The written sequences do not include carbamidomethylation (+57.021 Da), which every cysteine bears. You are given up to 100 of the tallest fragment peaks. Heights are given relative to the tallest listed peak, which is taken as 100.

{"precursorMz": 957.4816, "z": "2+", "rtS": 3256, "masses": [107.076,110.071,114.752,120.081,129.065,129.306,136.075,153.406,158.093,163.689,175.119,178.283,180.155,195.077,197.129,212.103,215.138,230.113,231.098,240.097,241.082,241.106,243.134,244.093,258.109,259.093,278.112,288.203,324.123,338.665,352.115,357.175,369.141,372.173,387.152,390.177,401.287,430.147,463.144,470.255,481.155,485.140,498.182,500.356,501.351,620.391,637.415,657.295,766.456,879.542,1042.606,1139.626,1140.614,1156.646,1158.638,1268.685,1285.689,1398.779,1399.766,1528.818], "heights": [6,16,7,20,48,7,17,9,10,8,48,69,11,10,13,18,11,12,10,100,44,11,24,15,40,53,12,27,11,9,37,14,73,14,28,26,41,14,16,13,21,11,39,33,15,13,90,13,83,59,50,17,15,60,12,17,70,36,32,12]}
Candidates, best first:
* EQEELENYIEHVLLR (99%)
Modifications: none | Calculated mass: 1912.9531 Da | Mass error: -2.3 ppm | Matched intensity: 68% | Bonds covered: 13 of 14 | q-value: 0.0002 | Protein match: Neurosecretory protein VGF (VGF, O15240) | Species: Homo sapiens | Residues whose order the peaks leave open: E1-Q2
Assigned peaks:
175.119	y1+
288.203	y2+
401.287	y3+
500.356	y4+
637.415	y5+
766.456	y6+
879.542	y7+
1042.606	y8+
1156.646	y9+
1285.689	y10+
1398.779	y11+
258.109	b2+
387.152	b3+
158.093	y1-NH3+
620.391	y5-NH3+
1139.626	y9-NH3+
240.097	b2-H2O+
241.082	b2-NH3+
369.141	b3-H2O+
498.182	b4-H2O+
230.113	a2+
215.138	int EL-CO
231.098	int EE-CO
243.134	int EL
244.093	int EN
259.093	int EE
278.112	int NY
357.175	int LEN
110.071	imm. H
136.075	imm. Y

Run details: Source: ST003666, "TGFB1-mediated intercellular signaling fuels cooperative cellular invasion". The analysed material came from Homo sapiens. The study asks how leader and follower cell subpopulations, isolated from a collectively invading cancer cell population by image-guided selection (SaGA), communicate during cooperative invasion. Conditioned media from the two subpopulations were compared by label-free proteomics to define differences in their secreted proteins. Conditioned media from leader and follower cultures; label-free LC-MS/MS proteomics on Orbitrap Fusion Lumos, searched against human UniProtKB/Swiss-Prot. The sample: material: conditioned medium; strain: leader subpopulation. For digestion, trypsin was used. Recorded with HCD fragmentation (instrument: Thermo Orbitrap Fusion Lumos Tribrid).